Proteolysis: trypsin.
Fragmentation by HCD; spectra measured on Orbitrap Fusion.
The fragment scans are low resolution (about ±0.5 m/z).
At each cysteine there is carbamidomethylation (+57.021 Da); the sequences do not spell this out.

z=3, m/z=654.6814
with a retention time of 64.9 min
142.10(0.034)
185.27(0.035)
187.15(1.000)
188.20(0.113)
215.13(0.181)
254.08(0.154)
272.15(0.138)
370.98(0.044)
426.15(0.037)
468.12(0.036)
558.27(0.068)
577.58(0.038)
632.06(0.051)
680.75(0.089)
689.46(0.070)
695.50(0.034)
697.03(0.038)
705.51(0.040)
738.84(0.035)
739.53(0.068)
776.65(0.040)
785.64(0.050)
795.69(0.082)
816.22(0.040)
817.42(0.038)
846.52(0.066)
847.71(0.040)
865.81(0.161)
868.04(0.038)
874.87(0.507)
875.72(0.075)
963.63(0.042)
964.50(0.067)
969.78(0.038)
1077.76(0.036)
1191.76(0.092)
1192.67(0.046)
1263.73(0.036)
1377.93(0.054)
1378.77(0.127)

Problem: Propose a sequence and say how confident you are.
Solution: TIGTLVDADIEEESTKLK
P(correct): 99%

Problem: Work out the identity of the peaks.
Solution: 187.15 = a2; 874.87 = y16(2+); 215.13 = b2; 865.81 = y16-H2O(2+); 254.08 = b3-H2O; 272.15 = b3; 1191.76 = y10; 680.75 = y12-H2O(2+) or y12-NH3(2+); 795.69 = y14(2+); 689.46 = y12(2+); 1377.93 = y12; 632.06 = y11(2+); 1192.67 = y10 isotope; 963.63 = y8; 705.51 = y6; 738.84 = y13(2+)

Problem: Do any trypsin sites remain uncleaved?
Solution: After K16; 1 in total.

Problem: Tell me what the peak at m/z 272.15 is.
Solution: Identity of m/z 272.15: b3 - the first 3 residues (TIG), charge 1+.

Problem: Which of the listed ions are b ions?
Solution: b2 and b3.

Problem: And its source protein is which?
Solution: Flagellin (TK0001_5657, A0A2N9AY27), residues 540 to 557.